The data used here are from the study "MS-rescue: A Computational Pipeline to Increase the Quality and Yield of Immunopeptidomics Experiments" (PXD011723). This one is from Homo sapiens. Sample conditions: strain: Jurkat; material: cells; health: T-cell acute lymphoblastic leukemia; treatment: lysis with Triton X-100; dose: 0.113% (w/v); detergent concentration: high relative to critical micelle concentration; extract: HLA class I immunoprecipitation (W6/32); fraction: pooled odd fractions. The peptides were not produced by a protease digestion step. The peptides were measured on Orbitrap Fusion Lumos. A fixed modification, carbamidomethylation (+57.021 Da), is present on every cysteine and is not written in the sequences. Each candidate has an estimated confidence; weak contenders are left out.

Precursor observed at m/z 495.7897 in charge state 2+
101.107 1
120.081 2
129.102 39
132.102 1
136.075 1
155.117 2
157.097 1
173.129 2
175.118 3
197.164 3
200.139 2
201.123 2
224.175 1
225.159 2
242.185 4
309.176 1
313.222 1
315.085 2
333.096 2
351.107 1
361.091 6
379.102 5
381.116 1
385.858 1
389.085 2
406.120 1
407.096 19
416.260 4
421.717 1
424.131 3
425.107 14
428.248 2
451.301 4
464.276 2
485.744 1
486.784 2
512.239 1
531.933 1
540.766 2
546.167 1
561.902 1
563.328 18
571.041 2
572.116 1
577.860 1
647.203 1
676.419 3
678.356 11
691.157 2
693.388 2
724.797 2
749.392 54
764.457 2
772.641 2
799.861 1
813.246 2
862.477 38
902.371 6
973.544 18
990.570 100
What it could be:
  KLADFGLAR (prob. 0.65)
  KIADFGLAR (prob. 0.35)
Matched peaks for the first candidate: [(175.118, "y1"), (416.260, "y4"), (563.328, "y5"), (678.356, "y6"), (749.392, "y7"), (862.477, "y8"), (242.185, "b2"), (313.222, "b3"), (428.248, "b4"), (224.175, "b2-H2O"), (225.159, "b2-NH3"), (101.107, "a1"), (486.784, "precursor-H2O^2"), (990.570, "precursor"), (120.081, "Imm-F")]